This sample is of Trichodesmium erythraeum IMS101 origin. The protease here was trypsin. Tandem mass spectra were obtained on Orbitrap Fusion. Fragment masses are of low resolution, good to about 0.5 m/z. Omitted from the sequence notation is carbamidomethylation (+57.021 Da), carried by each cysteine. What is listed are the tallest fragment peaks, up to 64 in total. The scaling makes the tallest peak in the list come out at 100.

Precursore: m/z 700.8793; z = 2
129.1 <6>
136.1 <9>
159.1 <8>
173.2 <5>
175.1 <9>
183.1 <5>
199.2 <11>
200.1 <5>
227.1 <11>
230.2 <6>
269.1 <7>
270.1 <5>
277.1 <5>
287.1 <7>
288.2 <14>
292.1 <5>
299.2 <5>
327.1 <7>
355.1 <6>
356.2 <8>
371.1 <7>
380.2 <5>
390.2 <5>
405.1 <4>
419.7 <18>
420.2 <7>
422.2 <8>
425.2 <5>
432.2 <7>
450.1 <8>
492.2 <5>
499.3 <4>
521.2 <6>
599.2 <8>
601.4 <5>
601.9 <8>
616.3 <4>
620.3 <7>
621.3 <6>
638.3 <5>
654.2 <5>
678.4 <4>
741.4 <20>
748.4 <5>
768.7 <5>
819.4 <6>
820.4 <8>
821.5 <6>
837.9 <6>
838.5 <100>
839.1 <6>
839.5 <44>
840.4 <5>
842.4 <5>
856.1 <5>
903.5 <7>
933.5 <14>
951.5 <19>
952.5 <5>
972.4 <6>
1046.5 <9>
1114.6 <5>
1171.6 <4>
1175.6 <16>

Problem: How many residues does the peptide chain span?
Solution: Its length is 14 residues.

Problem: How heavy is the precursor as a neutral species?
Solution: The m/z less the proton mass (1.00728), all multiplied by 2, is 1399.744 Da.

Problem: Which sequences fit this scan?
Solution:
1. SAAGYLPPGELAVR (confidence 99%)

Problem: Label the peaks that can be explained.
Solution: y1 (175.1) | y7 (741.4) | y8 (838.5) | y8²⁺ (419.7) | y9 (951.5) | y10 (1114.6) | y11 (1171.6) | b2 (159.1) | b3 (230.2) | b4 (287.1) | b5 (450.1) | y8-H2O (820.4) | y9-H2O (933.5) | b4-H2O (269.1) | b5-H2O (432.2) | a5 (422.2) | imm(Y) (136.1) | y9+i (952.5)

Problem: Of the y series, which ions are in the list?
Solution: y1, y7, y8, y9, y10 and y11.

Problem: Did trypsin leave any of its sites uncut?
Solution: There are none.

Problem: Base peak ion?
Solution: Peak m/z 838.5 -> y8: the last 8 residues (PPGELAVR), charge 1+.

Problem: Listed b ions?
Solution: b2, b3, b4 and b5.